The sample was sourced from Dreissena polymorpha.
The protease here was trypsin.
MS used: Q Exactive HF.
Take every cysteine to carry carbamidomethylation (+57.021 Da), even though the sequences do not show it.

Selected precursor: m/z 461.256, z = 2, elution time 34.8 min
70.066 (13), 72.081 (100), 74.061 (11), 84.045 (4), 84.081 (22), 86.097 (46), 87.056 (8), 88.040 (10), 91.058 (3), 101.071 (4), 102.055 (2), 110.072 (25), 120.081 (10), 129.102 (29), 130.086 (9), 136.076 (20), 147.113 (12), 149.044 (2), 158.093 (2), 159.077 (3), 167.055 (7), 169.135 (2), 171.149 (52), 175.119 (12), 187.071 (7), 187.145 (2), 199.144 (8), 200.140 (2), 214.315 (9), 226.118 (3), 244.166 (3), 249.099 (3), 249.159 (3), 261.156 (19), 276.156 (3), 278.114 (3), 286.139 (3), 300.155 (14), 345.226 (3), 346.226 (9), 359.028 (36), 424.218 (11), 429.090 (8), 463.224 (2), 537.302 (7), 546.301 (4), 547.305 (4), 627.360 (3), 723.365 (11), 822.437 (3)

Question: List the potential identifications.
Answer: VVDALYNK
Probability: 0.99

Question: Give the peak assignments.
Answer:
* 72.081 = V immonium
* 84.081 = K-NH3 immonium
* 86.097 = L/I immonium
* 87.056 = N immonium
* 88.040 = D immonium
* 129.102 = y(1)-H2O
* 130.086 = y(1)-NH3
* 136.076 = Y immonium
* 147.113 = y(1)
* 159.077 = int DA-CO
* 171.149 = a(2)
* 187.071 = int DA
* 199.144 = b(2)
* 261.156 = y(2)
* 278.114 = int YN
* 286.139 = int VDA
* 300.155 = int DAL
* 424.218 = y(3)
* 537.302 = y(4)
* 723.365 = y(6)
* 822.437 = y(7)

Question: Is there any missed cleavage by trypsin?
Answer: Missed sites: 0.